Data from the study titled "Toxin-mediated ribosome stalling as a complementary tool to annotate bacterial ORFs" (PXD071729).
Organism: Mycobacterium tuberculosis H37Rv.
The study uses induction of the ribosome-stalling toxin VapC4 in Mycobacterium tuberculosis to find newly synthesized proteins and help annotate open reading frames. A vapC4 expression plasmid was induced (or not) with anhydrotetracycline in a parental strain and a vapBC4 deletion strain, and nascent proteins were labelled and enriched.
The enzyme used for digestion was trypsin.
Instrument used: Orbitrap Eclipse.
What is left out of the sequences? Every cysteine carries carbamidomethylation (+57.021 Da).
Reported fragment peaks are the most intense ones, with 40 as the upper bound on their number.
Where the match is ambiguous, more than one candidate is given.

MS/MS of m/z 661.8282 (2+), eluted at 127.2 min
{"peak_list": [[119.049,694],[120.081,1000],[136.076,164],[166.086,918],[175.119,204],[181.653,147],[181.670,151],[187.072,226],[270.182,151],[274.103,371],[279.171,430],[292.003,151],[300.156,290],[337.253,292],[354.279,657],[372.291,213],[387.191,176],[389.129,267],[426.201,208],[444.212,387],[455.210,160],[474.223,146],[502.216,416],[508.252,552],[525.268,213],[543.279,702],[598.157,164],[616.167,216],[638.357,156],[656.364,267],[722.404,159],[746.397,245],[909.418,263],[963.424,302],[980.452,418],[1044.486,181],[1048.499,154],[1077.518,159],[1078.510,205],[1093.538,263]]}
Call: TGDLGVISDGELF
How sure: high
Other contenders: none
Modified residues: none; Elemental formula: C58H91N13O22; Calculated monoisotopic mass: 1321.6402 Da; Error: +1.3 ppm; Intensity explained: 48%; From protein: Long-chain-fatty-acid--AMP ligase FadD26 (fadD26, P9WQ43); Organism: Mycobacterium tuberculosis; Termini: one end was not made by the enzyme
Ions assigned: 120.081 (imm(F)), 166.086 (y1), 187.072 (int. GE), 270.182 (int. LGV), 274.103 (b3), 279.171 (y2), 300.156 (int. GEL), 387.191 (b4), 389.129 (int. SDGE), 426.201 (b5-H2O), 444.212 (b5), 525.268 (b6-H2O), 543.279 (b6), 638.357 (b7-H2O), 656.364 (b7), 1044.486 (b11)